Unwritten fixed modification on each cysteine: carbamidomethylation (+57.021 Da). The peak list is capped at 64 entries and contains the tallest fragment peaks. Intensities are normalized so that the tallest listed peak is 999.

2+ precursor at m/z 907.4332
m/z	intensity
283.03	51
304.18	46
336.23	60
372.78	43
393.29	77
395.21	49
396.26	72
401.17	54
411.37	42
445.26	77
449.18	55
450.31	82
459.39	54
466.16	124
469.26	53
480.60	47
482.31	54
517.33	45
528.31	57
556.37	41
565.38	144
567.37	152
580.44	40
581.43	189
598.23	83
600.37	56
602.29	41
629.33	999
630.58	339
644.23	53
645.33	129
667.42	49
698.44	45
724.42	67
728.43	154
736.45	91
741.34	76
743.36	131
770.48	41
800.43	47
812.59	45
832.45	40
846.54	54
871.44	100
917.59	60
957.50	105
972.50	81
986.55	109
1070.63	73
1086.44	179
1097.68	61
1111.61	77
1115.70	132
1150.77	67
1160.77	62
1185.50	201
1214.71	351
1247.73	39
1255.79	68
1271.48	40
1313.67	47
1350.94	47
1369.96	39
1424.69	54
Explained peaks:
629.33 y_5
1214.71 y_10
1185.50 b_11
1086.44 b_10
728.43 y_6
1115.70 y_9
986.55 y_8
957.50 b_9
1097.68 y_9-H2O
600.37 b_6
1424.69 y_12-H2O
800.43 a_8
1313.67 y_11
304.18 y_2
Proposed peptide: NAEGEVVEEEVPVEER
Match probability: 99%
Elemental formula: C75H120N20O32
Precursor error: +7.8 ppm
Protein: Transmembrane protein, putative (CGC20_31925, A0A3S7WVR1)
Protein's organism: Leishmania donovani

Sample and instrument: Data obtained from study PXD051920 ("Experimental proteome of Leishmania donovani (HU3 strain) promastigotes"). The origin of the sample is Leishmania donovani. Proteolytic enzyme: trypsin. MS used: LTQ Orbitrap Velos. The fragment scans are low resolution (about ±0.5 m/z).